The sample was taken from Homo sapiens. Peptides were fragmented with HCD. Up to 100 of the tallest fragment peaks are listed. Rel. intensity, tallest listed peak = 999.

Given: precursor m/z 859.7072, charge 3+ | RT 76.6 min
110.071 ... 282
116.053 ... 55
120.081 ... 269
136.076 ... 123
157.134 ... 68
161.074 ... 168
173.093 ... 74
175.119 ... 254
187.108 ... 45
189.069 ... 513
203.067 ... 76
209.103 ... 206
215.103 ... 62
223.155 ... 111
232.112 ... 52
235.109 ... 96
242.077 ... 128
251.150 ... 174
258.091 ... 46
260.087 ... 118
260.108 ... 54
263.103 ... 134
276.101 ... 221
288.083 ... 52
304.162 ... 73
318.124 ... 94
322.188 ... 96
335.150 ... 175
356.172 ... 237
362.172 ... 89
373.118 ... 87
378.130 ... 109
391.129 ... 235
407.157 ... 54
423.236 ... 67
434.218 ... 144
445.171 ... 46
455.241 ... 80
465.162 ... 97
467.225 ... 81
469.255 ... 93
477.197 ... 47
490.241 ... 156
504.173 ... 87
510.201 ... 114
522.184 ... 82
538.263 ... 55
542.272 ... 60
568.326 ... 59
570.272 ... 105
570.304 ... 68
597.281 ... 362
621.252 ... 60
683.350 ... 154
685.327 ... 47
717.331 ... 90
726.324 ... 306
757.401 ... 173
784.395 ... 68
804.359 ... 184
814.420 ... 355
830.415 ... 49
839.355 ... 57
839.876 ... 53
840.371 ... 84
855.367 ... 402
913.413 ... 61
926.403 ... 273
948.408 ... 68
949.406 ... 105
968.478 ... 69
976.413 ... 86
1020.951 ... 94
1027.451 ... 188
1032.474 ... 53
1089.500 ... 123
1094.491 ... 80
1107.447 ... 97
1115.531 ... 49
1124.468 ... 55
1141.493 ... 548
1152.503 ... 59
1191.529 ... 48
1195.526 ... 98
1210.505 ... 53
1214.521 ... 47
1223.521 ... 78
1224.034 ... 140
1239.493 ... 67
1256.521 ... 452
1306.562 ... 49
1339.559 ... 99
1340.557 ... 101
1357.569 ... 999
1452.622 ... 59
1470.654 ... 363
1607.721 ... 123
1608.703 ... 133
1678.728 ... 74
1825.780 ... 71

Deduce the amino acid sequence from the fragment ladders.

Precursor: m/z 859.7072; charge: 3+; neutral mass: 2576.100 Da.

Starting from water plus a proton (19.018), the y series reads from the C-terminus:
y1 175.119: +156.101 = R
y2 335.150: +160.031 = C(+57.02)
y3 434.218: +99.068 = V
y4 597.281: +163.063 = Y
y5 726.324: +129.043 = E
y6 855.367: +129.043 = E
y7 926.403: +71.036 = A
y8 1027.451: +101.048 = T
y9 1141.493: +114.042 = N
y10 1256.521: +115.028 = tentatively D
y11 1357.569: +101.048 = T
y12 1470.654: +113.085 = L/I
y13 1607.721: +137.067 = H
Last y ion to MH+: 969.39 = a gap that this step does not resolve

b-ion series, N-terminus onward, starting at 1.007 (a proton):
b2 189.069: +188.062 = a gap (could be G + M, or S + T, in either order)
b3 276.101: +87.032 = S
b4 391.129: +115.028 = D
b? 1107.447: +716.318 = a gap that this step does not resolve

Between the cleavages of b 391.129 and y 1607.721, by the precursor mass: 579.26 = a gap that this step does not resolve

That gives [188.062 Da]SD[579.26 Da]HLT[115.028 Da]NTAEEYVC(cam)R; these steps do not settle the rest. Each L may be isoleucine.

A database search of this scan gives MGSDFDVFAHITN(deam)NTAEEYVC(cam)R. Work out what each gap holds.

The gap of 188.062 is MG, calculated 188.062.
The gap of 579.26 is FDVFA, calculated 579.269.
The gap of 115.028 is N(deam), calculated 115.027.
Whole peptide: calculated 2576.095 Da, measured 2576.100.

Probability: 98%
Peak assignments:
y1 175.119
y2 335.150
y3 434.218
y4 597.281
y5 726.324
y6 855.367
y7 926.403
y8 1027.451
y9 1141.493
y10 1256.521
y11 1357.569
y12 1470.654
y13 1607.721
y13²⁺ 804.359
y14²⁺ 839.876
y15²⁺ 913.413
b2 189.069
b3 276.101
b4 391.129
b10 1107.447
y2-NH3 318.124
y9-NH3 1124.468
y10-NH3 1239.493
y11-H2O 1339.559
y21-H2O²⁺ 1214.521
b3-H2O 258.091
b4-H2O 373.118
a2 161.074
int TA 173.093
int DV-CO 187.108
int SD 203.067
int AH 209.103
int DV 215.103
int HI-CO 223.155
int VC(cam)-CO 232.112
int DF-CO 235.109
int GSD-H2O 242.077
int HI 251.150
int GSD 260.087
int VC(cam) 260.108
int DF 263.103
int AHI 322.188
int FAH 356.172
int FDV 362.172
int DFD 378.130
int GSDF 407.157
int AHIT 423.236
int VFAH 455.241
int SDFD 465.162
int HITN(deam) 467.225
int FAHI 469.255
int DFDV 477.197
imm(H) 110.071
imm(F) 120.081
imm(Y) 136.076
y14²⁺ M+1 840.371
y11-H2O M+1 1340.557